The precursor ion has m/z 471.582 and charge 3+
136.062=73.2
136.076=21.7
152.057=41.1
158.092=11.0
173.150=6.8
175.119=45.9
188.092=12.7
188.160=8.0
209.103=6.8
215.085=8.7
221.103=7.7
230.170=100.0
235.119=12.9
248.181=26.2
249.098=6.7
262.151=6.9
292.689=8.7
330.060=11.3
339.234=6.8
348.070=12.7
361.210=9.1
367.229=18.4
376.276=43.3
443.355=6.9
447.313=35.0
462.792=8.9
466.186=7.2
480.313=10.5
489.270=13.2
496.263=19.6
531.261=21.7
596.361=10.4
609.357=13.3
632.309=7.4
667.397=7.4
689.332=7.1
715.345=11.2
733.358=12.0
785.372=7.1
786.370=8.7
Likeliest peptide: [TMT6plex]-GEDTTLAPHSR
Match confidence: near certain, 99%
Modified residues: a TMT 6/10/11-plex tag on the N-terminus | Calculated mass: 1411.7258 Da | Intensity explained: 33% | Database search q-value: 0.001 | Protein match: Perilipin-5 (Plin5, Q8BVZ1) | Position in protein: 5-15 | Measured neutral mass: 1411.724 Da | Order not fixed by the main ion series: G1-D3, L6-A7, P8-H9
Fragment annotation: 175.119 y1+; 262.151 y2+; 496.263 y4+; 531.261 b3+; 632.309 b4+; 733.358 b5+; 158.092 y1-NH3+; 715.345 b5-H2O+; 230.170 tag ion

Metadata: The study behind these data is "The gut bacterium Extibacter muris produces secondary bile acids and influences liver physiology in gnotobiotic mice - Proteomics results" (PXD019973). Sample source (organism): Mus musculus. Experimental condition: material: liver. Proteins were cut into peptides with trypsin. Instrument | Q Exactive HF.